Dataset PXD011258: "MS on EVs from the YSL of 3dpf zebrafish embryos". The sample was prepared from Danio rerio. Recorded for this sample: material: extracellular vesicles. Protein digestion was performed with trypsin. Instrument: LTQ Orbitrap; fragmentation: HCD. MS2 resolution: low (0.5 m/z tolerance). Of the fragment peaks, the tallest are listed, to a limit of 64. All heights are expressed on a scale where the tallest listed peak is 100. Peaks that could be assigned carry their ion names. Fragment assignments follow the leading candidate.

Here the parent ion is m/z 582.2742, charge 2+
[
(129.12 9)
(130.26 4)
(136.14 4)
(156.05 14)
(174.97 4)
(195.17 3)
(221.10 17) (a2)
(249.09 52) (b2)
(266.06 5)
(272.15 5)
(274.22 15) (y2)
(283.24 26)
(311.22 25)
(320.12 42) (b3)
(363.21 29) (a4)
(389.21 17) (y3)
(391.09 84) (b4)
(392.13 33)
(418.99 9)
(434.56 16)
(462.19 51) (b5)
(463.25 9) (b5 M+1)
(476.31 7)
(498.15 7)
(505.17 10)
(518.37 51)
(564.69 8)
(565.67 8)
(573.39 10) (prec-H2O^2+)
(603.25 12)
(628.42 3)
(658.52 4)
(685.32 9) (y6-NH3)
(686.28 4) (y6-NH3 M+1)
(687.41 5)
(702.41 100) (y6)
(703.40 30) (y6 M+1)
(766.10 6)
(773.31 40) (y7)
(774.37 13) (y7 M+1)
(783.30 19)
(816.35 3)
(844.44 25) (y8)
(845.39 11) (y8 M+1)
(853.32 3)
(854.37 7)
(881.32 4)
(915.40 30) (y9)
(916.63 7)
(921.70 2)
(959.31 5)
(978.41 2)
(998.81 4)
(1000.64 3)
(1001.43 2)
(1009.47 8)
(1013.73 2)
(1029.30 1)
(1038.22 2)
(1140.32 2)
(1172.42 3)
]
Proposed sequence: (-17.03)-QHAAAPTDDRV, probability 99%
Elemental formula: C48H74N16O18
Error: -2.4 ppm
Backbone bonds with an ion: 6 of 10
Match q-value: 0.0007
Protein: Proteolipid protein 2 (plp2b, B0S6H4)
Residues: 143-153
Species: Danio rerio
Residues the ladder does not order: Q1-H2, P6-D8, R10-V11